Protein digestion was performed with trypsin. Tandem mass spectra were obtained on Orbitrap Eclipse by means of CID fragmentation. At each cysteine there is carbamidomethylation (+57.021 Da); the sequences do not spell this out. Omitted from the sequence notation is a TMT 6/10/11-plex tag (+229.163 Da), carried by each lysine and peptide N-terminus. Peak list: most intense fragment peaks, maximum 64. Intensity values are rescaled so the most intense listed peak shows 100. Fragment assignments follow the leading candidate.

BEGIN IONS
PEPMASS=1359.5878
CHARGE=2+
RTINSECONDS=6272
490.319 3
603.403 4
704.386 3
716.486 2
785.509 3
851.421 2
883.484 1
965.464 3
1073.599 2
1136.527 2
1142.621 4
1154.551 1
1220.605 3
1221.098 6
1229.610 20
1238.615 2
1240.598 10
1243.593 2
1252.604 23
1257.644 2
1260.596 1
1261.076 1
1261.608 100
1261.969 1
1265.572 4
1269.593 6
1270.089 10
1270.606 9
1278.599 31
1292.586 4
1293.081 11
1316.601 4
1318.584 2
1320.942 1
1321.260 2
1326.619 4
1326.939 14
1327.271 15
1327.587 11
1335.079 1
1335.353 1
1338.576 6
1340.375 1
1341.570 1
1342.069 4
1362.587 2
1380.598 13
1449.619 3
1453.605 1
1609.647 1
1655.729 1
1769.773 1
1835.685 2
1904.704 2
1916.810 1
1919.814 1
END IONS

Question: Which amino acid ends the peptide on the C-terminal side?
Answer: K = lysine.

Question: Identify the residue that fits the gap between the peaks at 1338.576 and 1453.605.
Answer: Spacing 115.029 -> aspartate (D), residue mass 115.027.

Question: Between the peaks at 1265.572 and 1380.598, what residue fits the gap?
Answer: Observed 115.026, residue mass 115.027, matched to aspartate (D).

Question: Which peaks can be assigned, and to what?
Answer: 490.319: y2; 603.403: y3; 704.386: b4; 716.486: y4; 785.509: y5-H3PO4; 851.421: b5; 883.484: y5; 965.464: b6; 1073.599: y7-H3PO4; 1136.527: b8; 1154.551: y7-NH3; 1240.598: y8-H3PO4; 1265.572: b9; 1316.601: b10-CH4SO; 1327.587: p-CH4SO++; 1338.576: y8; 1362.587: b10-H2O; 1380.598: b10; 1449.619: b11-H3PO4; 1453.605: y9; 1609.647: b12-H3PO4; 1655.729: y12-H3PO4; 1769.773: y13-H3PO4; 1835.685: b13; 1904.704: b14-H3PO4; 1916.810: y14-H3PO4

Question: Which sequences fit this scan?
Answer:
1) TMLEM[Oxidation]NGNEDS[Phospho]CQS[Phospho]IINK - 98%

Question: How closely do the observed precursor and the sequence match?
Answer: The error is +2.1 ppm relative to the theoretical m/z of 1359.5850.

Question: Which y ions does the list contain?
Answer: y2, y3, y4, y5, y8 and y9.

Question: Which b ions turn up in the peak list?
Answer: b4, b5, b6, b8, b9, b10 and b13.

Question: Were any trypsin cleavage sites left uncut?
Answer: No missed cleavages.